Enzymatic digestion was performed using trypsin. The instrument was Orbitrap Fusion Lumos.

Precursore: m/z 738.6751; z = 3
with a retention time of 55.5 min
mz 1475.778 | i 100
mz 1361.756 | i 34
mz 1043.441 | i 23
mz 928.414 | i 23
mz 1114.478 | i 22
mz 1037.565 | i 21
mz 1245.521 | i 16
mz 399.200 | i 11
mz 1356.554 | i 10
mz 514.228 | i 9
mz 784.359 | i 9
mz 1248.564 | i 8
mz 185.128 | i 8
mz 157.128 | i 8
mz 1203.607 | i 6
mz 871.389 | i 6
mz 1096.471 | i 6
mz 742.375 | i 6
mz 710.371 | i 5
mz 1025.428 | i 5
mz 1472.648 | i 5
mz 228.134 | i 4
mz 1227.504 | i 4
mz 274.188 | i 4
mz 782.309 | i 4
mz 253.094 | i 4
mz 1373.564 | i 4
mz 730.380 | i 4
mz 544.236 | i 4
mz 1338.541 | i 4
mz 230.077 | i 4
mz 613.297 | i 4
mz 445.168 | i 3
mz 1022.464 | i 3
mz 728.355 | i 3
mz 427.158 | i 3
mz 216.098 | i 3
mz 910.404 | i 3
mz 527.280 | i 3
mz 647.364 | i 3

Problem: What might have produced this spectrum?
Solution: IAINDSQVQMAN[+0.9840]GSGNVDHDK, 99%

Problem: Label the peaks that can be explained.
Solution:
ion	m/z
b2	185.13
internal SQ	216.10
internal IN	228.13
internal ND	230.08
internal DH	253.09
y3	399.20
internal NDSQ	445.17
y4	514.23
b5	527.28
y5	613.30
b7	742.38
y7	784.36
y8	871.39
y9-H2O	910.40
y9	928.41
y10-H2O	1025.43
y10	1043.44
y11-H2O	1096.47
y11	1114.48
y12-H2O	1227.50
y12	1245.52
y13-NH3	1356.55
y13	1373.56
y14	1472.65